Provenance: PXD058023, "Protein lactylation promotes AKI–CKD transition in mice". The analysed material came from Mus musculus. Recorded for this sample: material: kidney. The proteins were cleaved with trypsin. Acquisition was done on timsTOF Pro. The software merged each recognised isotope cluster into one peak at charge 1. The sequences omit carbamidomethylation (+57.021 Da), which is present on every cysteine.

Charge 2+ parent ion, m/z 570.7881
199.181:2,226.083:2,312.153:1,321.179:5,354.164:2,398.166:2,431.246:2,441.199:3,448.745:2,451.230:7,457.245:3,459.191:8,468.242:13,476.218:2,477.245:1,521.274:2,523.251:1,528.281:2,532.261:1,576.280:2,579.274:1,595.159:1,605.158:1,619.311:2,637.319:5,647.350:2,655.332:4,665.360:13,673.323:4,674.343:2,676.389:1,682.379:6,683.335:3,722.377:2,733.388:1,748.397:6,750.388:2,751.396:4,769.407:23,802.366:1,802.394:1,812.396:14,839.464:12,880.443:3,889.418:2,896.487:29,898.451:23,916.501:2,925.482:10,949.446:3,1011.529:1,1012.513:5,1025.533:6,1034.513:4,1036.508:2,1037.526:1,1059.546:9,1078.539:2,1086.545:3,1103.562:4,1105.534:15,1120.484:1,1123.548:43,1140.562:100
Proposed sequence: ELESK[+86.0368]FSSK - 90%
Elemental formula: C50H81N11O19; Monoisotopic mass: 1139.5710 Da; Mass error: -8.2 ppm; Share of listed intensity explained: 24%; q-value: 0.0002; From protein: Kynurenine--oxoglutarate transaminase 3 (Kyat3, Q71RI9); Protein positions: 200-208; Measured neutral mass: 1139.562 Da; Order taken from the database: S7-K9
Fragment matches: y3 (321.179); b3-H2O (354.164); b4-H2O (441.199); y4 (468.242); b5-H2O (655.332); y5-NH3 (665.360); y5 (682.379); y6-H2O (751.396); y6 (769.407); b6-H2O (802.394); y7-H2O (880.443); b7-H2O (889.418); y7 (898.451); y8 (1011.529)